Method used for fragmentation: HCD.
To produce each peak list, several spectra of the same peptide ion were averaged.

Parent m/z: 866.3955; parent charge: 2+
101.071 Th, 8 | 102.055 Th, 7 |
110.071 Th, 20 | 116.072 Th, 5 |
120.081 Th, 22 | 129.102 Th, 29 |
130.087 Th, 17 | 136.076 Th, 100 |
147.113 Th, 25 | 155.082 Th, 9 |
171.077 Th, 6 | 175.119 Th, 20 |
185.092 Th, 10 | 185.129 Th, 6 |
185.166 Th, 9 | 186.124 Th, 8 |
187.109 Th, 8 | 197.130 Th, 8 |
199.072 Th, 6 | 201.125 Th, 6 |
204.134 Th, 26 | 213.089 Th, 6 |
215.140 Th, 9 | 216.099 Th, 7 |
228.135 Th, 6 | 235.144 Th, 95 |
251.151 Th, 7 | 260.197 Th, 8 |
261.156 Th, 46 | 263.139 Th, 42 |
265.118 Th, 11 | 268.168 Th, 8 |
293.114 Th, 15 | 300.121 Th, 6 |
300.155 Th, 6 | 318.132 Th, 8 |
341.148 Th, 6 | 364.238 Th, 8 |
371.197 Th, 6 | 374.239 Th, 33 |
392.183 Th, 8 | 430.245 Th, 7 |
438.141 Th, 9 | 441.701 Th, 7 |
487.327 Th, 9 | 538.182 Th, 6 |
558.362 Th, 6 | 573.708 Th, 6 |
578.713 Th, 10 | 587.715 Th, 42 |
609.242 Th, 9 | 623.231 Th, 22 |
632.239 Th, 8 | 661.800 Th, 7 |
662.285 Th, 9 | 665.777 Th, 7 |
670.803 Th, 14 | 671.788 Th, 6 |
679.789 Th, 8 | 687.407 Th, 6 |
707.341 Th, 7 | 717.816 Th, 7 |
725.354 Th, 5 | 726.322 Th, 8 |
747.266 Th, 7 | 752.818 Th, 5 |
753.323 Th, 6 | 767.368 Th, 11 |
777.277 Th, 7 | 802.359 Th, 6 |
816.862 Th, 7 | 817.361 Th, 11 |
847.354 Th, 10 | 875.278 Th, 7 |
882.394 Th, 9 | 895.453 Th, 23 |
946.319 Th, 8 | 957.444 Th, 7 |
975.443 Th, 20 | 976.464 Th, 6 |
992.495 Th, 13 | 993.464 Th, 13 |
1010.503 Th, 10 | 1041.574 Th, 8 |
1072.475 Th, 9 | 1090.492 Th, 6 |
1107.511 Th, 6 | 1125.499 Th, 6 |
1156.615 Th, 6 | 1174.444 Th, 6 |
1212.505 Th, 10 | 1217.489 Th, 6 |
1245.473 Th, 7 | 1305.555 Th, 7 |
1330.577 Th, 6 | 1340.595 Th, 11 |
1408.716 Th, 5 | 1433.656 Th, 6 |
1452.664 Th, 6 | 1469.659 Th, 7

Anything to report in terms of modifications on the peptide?
Yes. To be listed: a potassium ion in place of a proton on E10.

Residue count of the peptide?
Number of residues: 16.

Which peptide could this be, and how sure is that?
VYESQDDAVEAILGGK and a potassium ion in place of a proton (+37.956 Da), position not fixed by the fragments (0.99)

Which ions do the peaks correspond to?
y1: 147.11
y2: 204.13
y3: 261.16
y4: 374.24
y5: 487.33
y6: 558.36
y7: 725.35
y9: 895.45
y10: 1010.50
y11: 1125.50
y13: 1340.60
y13(2+): 670.80
y14: 1469.66
y15(2+): 816.86
b2: 263.14
b3: 392.18
b10: 1174.44
b11: 1245.47
y1-H2O: 129.10
y1-NH3: 130.09
y2-H2O: 186.12
y2-NH3: 187.11
y7-H2O: 707.34
y10-H2O: 992.50
y10-NH3: 993.46
y11-H2O: 1107.51
y13-H2O(2+): 661.80
y13-NH3(2+): 662.29
y14-H2O(2+): 726.32
a2: 235.14
a11: 1217.49
int AI: 185.13
int SQ: 216.10
int LGG: 228.14
int YE-CO: 265.12
int YE: 293.11
Imm-Q: 101.07
Imm-E: 102.06
Imm-Y: 136.08
y15(2+) M+1: 817.36

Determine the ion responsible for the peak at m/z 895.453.
m/z 895.453 is due to y9, that is, the last 9 residues (AVEAILGGK), charge 1+.

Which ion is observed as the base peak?
The m/z 136.076 peak is Imm-Y, meaning the immonium ion of tyrosine.

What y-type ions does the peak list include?
y1, y2, y3, y4, y5, y6, y7, y9, y10, y11, y13, y14 and y15.

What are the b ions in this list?
b2, b3, b10 and b11.